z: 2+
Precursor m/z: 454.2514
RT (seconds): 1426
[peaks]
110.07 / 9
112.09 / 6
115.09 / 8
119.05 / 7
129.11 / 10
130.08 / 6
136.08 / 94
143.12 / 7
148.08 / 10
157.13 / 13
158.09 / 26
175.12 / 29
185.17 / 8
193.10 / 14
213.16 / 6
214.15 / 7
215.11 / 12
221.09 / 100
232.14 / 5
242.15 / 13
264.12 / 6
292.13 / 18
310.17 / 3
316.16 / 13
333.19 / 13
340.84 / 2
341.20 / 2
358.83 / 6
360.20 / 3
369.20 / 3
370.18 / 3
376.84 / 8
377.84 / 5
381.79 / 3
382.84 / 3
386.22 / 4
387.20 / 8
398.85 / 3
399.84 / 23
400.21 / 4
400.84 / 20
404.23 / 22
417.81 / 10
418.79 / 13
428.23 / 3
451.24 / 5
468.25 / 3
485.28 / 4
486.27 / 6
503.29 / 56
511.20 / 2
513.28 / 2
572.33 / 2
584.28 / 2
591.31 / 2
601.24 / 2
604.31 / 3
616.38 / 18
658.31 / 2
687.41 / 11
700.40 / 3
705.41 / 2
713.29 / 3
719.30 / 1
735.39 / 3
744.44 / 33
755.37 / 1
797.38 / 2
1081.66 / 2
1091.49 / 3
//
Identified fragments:
175.12	y1 +R
232.14	y2 +G
333.19	y3 +T
404.23	y4 +A
503.29	y5 +V
616.38	y6 +I
687.41	y7 +A
744.44	y8 +G
221.09	b2 +YG
292.13	b3 +A
158.09	y1-NH3
215.11	y2-NH3
316.16	y3-NH3
386.22	y4-H2O
485.28	y5-H2O
387.20	b4-H2O
486.27	b5-H2O
193.10	a2
242.15	int GAI
136.08	imm. Y
Call: YGAIVATGR
Assignment confidence: 0.99
Theoretical neutral mass: 906.4923 Da | Error: -4.5 ppm | Matched intensity: 66% | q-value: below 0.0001 | Protein match: Malic enzyme (Cgl3007, Q8NLD5) | Location: 305-313 | Species: Corynebacterium glutamicum | Neutral mass: 906.488 Da | Order not shown by the fragments: none

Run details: The sample comes from Corynebacterium glutamicum ATCC 13032. Recorded for this sample: strain: ATCC 13032; genotype: wild type; material: cells; medium: glucose minimal medium; time: late exponential phase; treatment: regular iron; dose: 36 µM iron. Protease for the digest: trypsin. Instrument: TripleTOF 6600.